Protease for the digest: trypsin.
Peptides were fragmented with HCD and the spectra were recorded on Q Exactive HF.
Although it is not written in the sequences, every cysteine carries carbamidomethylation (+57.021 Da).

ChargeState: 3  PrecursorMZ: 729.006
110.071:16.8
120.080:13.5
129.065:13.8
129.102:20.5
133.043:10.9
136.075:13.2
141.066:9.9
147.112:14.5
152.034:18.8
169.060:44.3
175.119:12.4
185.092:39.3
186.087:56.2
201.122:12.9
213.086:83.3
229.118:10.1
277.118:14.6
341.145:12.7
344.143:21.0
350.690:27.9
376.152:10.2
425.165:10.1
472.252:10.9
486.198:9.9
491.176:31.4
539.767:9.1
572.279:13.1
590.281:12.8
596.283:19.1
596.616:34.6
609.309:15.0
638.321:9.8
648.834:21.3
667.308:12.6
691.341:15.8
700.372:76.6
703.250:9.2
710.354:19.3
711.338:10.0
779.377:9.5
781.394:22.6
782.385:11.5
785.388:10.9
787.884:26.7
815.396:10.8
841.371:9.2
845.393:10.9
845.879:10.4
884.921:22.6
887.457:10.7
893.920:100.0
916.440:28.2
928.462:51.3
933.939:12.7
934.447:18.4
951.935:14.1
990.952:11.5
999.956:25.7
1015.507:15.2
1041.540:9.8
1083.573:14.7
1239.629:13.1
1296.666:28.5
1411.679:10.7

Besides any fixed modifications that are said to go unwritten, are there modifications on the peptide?
No modification to report.

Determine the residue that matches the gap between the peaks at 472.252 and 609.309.
The step is 137.057; histidine (H) has residue mass 137.059 and matches it.

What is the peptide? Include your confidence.
GEPDPDYDGPTIFATHSTHK [90%]

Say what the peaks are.
893.920 y16++ | 928.462 y8 | 169.060 b2-H2O | 491.176 int DPDY | 1296.666 y12 | 787.884 y14++ | 999.956 y18++ | 781.394 y7 | 884.921 y16-H2O++ | 648.834 y12++ | 129.102 y1-H2O | 710.354 y6 | 110.071 immonium H | 609.309 y5 | 147.112 y1 | 120.080 immonium F | 136.075 immonium Y | 1239.629 y11 | 990.952 y18-H2O++ | 472.252 y4 | 845.393 y15++ | 1411.679 y13 | 425.165 int PDPD | 1041.540 y9 | 779.377 y14-NH3++ | 703.250 int PDPDYD

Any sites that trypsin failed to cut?
Zero.

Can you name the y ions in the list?
y1, y4, y5, y6, y7, y8, y9, y11, y12, y13, y14, y15, y16 and y18.